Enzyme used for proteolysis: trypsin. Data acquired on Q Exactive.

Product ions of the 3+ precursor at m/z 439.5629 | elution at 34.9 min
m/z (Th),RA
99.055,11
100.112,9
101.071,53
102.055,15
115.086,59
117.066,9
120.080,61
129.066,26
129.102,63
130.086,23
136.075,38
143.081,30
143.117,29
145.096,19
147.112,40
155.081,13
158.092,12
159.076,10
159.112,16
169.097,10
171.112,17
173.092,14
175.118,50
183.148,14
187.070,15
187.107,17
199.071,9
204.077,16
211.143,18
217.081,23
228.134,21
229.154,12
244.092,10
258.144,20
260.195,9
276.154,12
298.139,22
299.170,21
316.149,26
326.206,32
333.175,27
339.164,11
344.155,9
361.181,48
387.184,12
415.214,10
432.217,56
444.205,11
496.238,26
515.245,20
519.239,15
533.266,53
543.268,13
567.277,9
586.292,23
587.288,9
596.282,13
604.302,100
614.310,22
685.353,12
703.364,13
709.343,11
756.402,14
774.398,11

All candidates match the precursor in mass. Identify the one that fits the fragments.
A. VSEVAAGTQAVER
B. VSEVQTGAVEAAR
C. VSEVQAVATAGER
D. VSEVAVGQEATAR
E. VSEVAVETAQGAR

Choice C (VSEVQAVATAGER).

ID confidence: 99%
Ion assignments: Imm-Q (101.071) | Imm-E (102.055) | y1-NH3 (158.092) | a2 (159.112) | b2-H2O (169.097) | y1 (175.118) | b2 (187.107) | b3-H2O (298.139) | int. VQA (299.170) | b3 (316.149) | y3-NH3 (344.155) | y3 (361.181) | b4 (415.214) | y4 (432.217) | int. SEVQ (444.205) | y5-H2O (515.245) | y5 (533.266) | b5 (543.268) | y6-H2O (586.292) | y6 (604.302) | b6 (614.310) | y7-H2O (685.353) | y7 (703.364) | y8-H2O (756.402) | y8 (774.398)